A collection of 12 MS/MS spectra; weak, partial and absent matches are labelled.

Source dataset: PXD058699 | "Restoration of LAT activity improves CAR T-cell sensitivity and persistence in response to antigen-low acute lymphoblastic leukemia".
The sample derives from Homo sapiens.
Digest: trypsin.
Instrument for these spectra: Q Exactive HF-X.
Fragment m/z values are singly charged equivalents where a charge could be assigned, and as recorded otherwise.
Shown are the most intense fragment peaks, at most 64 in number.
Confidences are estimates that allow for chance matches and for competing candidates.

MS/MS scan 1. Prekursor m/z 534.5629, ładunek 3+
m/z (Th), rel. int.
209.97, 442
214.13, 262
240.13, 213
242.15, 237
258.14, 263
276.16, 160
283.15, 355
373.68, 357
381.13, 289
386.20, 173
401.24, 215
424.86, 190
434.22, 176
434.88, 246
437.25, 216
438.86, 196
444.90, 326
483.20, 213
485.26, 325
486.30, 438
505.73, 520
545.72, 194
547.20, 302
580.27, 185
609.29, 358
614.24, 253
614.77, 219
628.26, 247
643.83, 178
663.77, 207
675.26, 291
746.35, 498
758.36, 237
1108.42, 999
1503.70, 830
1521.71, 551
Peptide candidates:
1) GRS(ph)PSQYHDFAEK [high, 99%]
Elemental formula: C66H97N20O25P
Calculated mass: 1600.6671 Da
Precursor error: -0.2 ppm
Share of listed intensity explained: 47%
Species: Homo sapiens
Fragment annotation:
- b2, 214.13
- y2-H2O, 258.14
- y2, 276.16
- b3-H3PO4, 283.15
- y6^2+, 373.68
- b3, 381.13
- b9-H3PO4^2+, 505.73
- b5-H2O, 547.20
- y5, 609.29
- b10^2+, 628.26
- b11^2+, 663.77
- b6-H2O, 675.26
- y6, 746.35
- b7-H3PO4, 758.36
- b9, 1108.42

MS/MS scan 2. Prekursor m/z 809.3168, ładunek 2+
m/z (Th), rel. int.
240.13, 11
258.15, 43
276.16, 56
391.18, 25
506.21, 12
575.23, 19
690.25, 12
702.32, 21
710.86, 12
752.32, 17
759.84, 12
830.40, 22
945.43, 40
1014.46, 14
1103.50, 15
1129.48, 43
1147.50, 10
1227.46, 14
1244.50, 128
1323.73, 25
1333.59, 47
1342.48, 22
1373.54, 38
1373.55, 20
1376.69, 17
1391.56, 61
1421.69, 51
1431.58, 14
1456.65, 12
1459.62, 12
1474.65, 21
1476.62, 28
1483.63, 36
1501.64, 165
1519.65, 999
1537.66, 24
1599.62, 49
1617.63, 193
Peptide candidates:
1) GETEERKDS(ph)DDEK [high, 99%]
Elemental formula: C59H97N18O33P
Calculated mass: 1616.6203 Da
Precursor error: -0.8 ppm
Share of listed intensity explained: 32%
Species: Homo sapiens
Fragment annotation:
- y2-H2O, 258.15
- y2, 276.16
- y3, 391.18
- y4, 506.21
- y5-H3PO4, 575.23
- b7, 830.40
- b8, 945.43
- b9-H3PO4, 1014.46
- y9-H3PO4, 1103.50
- b10-H3PO4, 1129.48
- b10, 1227.46
- b11-H3PO4, 1244.50
- y11-H3PO4, 1333.59
- b11, 1342.48
- b12-H3PO4, 1373.54
- y11, 1431.58
- parent, 1617.63

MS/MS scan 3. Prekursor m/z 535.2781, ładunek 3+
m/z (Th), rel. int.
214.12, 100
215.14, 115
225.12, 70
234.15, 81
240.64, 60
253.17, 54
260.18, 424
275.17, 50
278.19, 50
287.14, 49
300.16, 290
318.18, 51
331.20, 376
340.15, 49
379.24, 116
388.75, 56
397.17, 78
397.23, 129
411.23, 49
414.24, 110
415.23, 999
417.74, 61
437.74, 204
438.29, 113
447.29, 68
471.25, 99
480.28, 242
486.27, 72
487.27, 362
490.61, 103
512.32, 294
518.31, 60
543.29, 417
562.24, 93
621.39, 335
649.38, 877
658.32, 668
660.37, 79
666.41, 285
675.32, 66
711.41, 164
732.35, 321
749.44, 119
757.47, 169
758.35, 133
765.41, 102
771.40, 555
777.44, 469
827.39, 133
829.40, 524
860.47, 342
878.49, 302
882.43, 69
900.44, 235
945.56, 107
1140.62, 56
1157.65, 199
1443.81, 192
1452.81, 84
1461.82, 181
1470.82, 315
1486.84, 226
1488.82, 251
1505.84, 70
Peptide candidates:
1) LRIEHQTITT(ph)PSK [fairly high, 85%]
2) LRIEHQTIT(ph)TPSK [very low, 15%]
Elemental formula: C66H115N20O24P
Calculated mass: 1602.8131 Da
Precursor error: -0.4 ppm
Share of listed intensity explained: 27%
Species: Homo sapiens
Fragment annotation (first sequence):
- y2, 234.15
- b2-NH3, 253.17
- y3, 331.20
- y4-H3PO4, 414.24
- b4, 512.32
- a5, 621.39
- b5, 649.38
- a6, 749.44
- b6, 777.44
- y7, 827.39
- b7-H2O, 860.47
- b7, 878.49

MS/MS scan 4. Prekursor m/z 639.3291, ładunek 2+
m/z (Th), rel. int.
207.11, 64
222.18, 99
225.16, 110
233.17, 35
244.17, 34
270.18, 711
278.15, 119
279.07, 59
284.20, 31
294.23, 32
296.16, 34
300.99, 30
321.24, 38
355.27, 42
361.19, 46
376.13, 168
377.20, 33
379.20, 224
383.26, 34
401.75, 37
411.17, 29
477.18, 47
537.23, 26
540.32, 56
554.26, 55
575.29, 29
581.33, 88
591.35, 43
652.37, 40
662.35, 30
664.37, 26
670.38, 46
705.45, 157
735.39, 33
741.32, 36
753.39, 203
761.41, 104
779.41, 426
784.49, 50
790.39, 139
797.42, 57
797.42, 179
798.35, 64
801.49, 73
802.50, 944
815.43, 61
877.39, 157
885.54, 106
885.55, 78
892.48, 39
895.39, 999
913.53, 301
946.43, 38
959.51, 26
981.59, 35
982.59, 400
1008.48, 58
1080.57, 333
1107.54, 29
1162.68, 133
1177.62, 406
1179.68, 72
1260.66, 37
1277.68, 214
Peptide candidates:
1) AVVLPGGTATS(ph)PK [fairly high, 90%]
2) AVVLPGGTAT(ph)SPK [very low, 5%]
Elemental formula: C53H93N14O20P
Calculated mass: 1276.6428 Da
Precursor error: +0.6 ppm
Share of listed intensity explained: 25%
Species: Homo sapiens
Fragment annotation (first sequence):
- y2, 244.17
- b3, 270.18
- a4, 355.27
- b4, 383.26
- y3, 411.17
- y7, 741.32
- y9-H3PO4, 797.42
- y8, 798.35
- y9, 895.39
- y10, 1008.48
- y11, 1107.54

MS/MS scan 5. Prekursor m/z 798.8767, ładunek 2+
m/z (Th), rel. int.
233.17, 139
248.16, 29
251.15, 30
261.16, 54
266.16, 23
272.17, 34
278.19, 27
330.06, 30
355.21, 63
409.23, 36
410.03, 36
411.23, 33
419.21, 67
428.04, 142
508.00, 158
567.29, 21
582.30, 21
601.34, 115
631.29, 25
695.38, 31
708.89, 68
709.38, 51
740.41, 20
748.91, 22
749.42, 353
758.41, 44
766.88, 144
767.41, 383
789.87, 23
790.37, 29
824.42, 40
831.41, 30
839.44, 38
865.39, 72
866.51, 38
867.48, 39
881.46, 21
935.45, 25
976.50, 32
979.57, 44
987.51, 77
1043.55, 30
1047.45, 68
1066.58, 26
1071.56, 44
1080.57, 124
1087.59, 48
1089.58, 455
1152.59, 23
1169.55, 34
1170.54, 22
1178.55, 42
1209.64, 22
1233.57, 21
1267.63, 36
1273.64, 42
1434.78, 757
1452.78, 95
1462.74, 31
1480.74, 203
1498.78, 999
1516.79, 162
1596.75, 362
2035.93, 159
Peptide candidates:
1) RS(ph)TELVLSPDM(ox)PR [medium, 70%]
2) RSTELVLS(ph)PDM(ox)PR [very low, 10%]
3) RST(ph)ELVLSPDM(ox)PR [very low, 5%]
Species: Homo sapiens
Fragment annotation (first sequence):
- y2, 272.17
- y3-CH4SO, 355.21
- y3, 419.21
- y5-CH4SO, 567.29
- y5, 631.29
- parent-CH4SO^2+, 766.88
- parent-H2O^2+, 789.87
- parent-NH3^2+, 790.37
- y7, 831.41
- y9, 1043.55
- b10-H3PO4, 1080.57
- b10, 1178.55
- y11, 1273.64
- parent, 1596.75

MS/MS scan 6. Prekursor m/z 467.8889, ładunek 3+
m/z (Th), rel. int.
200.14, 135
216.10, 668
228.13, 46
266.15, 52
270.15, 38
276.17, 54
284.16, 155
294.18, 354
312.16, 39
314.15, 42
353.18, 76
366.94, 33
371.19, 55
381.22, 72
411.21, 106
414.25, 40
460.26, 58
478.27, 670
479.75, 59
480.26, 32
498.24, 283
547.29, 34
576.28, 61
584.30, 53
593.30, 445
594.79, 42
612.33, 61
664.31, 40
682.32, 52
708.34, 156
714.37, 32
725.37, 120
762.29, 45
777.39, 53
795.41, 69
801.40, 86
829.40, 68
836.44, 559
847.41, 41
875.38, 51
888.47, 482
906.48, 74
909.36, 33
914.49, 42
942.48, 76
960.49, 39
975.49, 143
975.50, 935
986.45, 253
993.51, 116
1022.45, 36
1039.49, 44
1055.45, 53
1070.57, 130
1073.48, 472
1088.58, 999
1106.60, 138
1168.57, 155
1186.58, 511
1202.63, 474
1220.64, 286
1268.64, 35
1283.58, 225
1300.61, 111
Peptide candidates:
1) TNLSGRQS(ph)PSFK [high, 98%]
Elemental formula: C56H93N18O22P
Calculated mass: 1400.6449 Da
Precursor error: -0.1 ppm
Share of listed intensity explained: 55%
Species: Homo sapiens
Fragment annotation:
- int NL-CO, 200.14
- b2, 216.10
- int NL, 228.13
- y2-H2O, 276.17
- y2, 294.18
- b3-NH3, 312.16
- int LSGR, 414.25
- y4-H2O, 460.26
- y4, 478.27
- y5-H3PO4, 547.29
- y8-H3PO4, 888.47
- y9-H3PO4, 975.50
- y8, 986.45
- y9, 1073.48
- y10-H3PO4, 1088.58
- y11-H3PO4, 1202.63
- y11-NH3, 1283.58
- y11, 1300.61

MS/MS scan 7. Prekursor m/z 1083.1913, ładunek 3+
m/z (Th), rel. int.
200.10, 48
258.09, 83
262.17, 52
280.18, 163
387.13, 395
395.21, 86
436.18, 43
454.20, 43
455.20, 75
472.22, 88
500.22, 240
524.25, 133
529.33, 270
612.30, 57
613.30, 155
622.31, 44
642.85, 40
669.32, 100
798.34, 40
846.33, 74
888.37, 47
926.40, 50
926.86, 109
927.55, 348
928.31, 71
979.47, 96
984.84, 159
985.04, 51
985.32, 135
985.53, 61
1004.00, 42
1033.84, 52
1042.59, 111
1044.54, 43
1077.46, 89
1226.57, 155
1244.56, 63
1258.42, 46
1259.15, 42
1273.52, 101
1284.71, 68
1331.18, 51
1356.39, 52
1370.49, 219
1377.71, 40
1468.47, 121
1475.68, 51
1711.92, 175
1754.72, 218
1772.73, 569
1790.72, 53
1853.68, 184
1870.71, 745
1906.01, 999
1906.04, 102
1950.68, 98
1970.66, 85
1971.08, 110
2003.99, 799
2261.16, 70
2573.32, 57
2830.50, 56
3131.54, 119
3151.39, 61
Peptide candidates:
1) QATSTSGPASAVADPPS(ph)TEKEIDPTSIPTAIK [low, 50%]
2) QATSTSGPASAVADPPST(ph)EKEIDPTSIPTAIK [very low, 35%]
Species: Homo sapiens
Fragment annotation (first sequence):
- b2, 200.10
- y5, 529.33
- y12^2+, 642.85
- y9, 927.55
- y10, 1042.59
- b14-H2O, 1226.57
- b14, 1244.56
- y25-H3PO4^2+, 1259.15
- y12, 1284.71
- y27-H3PO4^2+, 1331.18
- y16-H3PO4, 1711.92
- y18-H3PO4, 1906.01
- y18, 2003.99

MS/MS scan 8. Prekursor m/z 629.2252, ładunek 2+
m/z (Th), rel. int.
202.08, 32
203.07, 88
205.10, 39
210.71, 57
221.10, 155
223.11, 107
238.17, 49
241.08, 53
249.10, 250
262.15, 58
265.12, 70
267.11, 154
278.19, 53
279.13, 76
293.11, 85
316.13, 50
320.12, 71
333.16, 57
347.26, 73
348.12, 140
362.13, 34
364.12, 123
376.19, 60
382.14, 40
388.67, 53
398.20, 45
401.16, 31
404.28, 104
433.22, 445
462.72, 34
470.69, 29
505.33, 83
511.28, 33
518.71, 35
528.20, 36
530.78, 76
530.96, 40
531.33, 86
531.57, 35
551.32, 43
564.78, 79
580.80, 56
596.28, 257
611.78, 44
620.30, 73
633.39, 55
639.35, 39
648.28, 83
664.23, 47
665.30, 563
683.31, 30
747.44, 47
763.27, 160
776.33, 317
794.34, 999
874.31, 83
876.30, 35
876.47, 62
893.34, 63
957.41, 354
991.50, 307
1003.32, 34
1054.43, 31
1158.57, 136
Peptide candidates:
1) DSYES(ph)YGNSR [high, 99%]
Elemental formula: C48H69N14O24P
Calculated mass: 1256.4347 Da
Precursor error: +0.9 ppm
Share of listed intensity explained: 49%
Fragment annotation:
- b2, 203.07
- y2, 262.15
- int YE-CO, 265.12
- int YE, 293.11
- y6-H3PO4^2+, 333.16
- b3-H2O, 348.12
- y3, 376.19
- y6^2+, 382.14
- y4, 433.22
- y8^2+, 528.20
- y5, 596.28
- y6-H3PO4, 665.30
- y6, 763.27
- y7-H3PO4, 794.34
- y7-H2O, 874.31
- y8-H3PO4, 957.41

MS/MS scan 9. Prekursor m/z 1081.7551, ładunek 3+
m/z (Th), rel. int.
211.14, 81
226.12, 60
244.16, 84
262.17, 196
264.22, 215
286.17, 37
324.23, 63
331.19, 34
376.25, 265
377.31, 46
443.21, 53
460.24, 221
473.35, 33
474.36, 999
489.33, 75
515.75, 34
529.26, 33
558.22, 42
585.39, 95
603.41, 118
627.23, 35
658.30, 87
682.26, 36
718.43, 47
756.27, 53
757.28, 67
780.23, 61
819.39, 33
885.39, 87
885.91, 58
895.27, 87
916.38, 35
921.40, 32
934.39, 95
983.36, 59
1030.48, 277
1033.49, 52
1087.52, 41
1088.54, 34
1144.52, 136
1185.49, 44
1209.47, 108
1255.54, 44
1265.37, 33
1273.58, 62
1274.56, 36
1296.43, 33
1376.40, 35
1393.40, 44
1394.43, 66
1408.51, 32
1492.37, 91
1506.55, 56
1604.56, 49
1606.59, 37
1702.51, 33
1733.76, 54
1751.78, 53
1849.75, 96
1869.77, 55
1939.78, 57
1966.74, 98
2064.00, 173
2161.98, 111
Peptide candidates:
1) DNDDDQS(ph)DKGTYT(ph)IELENPNSEEVEAR [very low, 20%]
2) DNDDDQSDKGT(ph)YT(ph)IELENPNSEEVEAR [very low, 10%]
3) DNDDDQS(ph)DKGT(ph)YTIELENPNSEEVEAR [very low, 10%]
4) DNDDDQS(ph)DKGTY(ph)TIELENPNSEEVEAR [very low, 5%]
Fragment annotation (first sequence):
- y9^2+, 515.75
- y7, 819.39
- y9, 1030.48
- y10, 1144.52

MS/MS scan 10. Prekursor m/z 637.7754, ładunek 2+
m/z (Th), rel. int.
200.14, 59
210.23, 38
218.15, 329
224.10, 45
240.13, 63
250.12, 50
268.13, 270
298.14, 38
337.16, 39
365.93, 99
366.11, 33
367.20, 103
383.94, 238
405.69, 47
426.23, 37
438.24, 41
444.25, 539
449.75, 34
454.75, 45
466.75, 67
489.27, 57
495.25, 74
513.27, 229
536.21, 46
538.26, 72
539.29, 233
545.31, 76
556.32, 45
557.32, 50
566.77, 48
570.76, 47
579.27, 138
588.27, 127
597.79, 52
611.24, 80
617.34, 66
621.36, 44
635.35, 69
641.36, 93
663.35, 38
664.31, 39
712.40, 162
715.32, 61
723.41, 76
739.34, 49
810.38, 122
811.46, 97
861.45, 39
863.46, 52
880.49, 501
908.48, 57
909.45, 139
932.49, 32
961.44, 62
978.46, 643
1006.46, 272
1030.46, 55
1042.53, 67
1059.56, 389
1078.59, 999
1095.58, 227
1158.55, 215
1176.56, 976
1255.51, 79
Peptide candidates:
1) TPS(ph)VAKS(ph)PEAK [fairly high, 90%]
2) T(ph)PSVAKS(ph)PEAK [very low, 5%]
Elemental formula: C48H85N13O23P2
Calculated mass: 1273.5357 Da
Precursor error: +0.5 ppm
Share of listed intensity explained: 36%
Species: Homo sapiens
Fragment annotation (first sequence):
- y2-H2O, 200.14
- y2, 218.15
- b3-H3PO4, 268.13
- int PEA, 298.14
- b3, 366.11
- b4-H3PO4, 367.20
- y7^2+, 405.69
- y4-H2O, 426.23
- b5-H3PO4, 438.24
- y4, 444.25
- y5-H3PO4, 513.27
- b5, 536.21
- y10-H3PO4^2+, 538.26
- y5, 611.24
- y6-H3PO4, 641.36
- b6, 664.31
- y7-H3PO4, 712.40
- y6, 739.34
- y7, 810.38
- y8-H3PO4, 811.46
- y8, 909.45
- y9-H3PO4, 978.46
- b10-H3PO4, 1030.46

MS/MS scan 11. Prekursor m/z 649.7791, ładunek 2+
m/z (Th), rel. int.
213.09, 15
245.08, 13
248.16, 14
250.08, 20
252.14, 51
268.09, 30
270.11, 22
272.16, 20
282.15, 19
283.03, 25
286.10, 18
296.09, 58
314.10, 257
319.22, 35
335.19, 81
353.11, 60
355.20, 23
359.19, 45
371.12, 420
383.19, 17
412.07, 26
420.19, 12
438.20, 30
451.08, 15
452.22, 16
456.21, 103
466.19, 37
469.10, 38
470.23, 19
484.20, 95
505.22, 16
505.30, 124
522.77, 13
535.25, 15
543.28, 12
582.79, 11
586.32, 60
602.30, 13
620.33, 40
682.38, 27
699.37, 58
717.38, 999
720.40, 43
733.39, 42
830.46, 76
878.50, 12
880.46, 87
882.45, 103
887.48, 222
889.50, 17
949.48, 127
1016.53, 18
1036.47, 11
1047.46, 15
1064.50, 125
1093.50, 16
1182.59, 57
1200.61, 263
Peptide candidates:
1) S(ph)DEGLPDGLSTK [high, 99%]
Elemental formula: C50H84N13O25P
Calculated mass: 1297.5439 Da
Precursor error: -0.2 ppm
Share of listed intensity explained: 62%
Species: Homo sapiens
Fragment annotation:
- int PD, 213.09
- int DE, 245.08
- y2, 248.16
- int PDG, 270.11
- b2, 283.03
- b3-H3PO4, 314.10
- y3, 335.19
- y7^2+, 359.19
- b4-H3PO4, 371.12
- int GLPD, 383.19
- b3, 412.07
- b4, 469.10
- int PDGLS, 470.23
- b5-H3PO4, 484.20
- y5, 505.30
- y6, 620.33
- y7-H2O, 699.37
- y7, 717.38
- y8, 830.46
- y9, 887.48
- y10, 1016.53

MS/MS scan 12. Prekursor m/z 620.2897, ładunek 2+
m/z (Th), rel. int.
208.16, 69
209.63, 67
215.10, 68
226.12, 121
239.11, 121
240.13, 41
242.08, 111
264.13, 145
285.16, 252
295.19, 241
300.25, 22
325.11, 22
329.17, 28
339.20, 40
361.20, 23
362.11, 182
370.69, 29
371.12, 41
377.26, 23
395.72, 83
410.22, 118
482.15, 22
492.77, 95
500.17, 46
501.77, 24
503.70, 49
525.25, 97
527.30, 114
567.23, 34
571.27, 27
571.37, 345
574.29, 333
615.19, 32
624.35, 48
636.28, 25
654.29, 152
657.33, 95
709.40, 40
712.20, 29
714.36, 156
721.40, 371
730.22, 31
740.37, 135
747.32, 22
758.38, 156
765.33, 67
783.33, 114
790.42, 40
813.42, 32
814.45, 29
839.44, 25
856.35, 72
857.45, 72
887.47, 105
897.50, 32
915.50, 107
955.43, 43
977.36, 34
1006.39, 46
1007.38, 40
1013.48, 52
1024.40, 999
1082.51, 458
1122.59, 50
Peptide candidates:
1) ANVVTT(ph)PSTNR [fairly high, 85%]
Elemental formula: C47H83N16O21P
Calculated mass: 1238.5656 Da
Precursor error: -0.6 ppm
Share of listed intensity explained: 16%
Species: Homo sapiens
Fragment annotation:
- b3, 285.16
- y6-H3PO4^2+, 329.17
- y5, 574.29
- y6-H3PO4, 657.33
- y7-H3PO4, 758.38
- y7, 856.35
- y8-H3PO4, 857.45
- y8, 955.43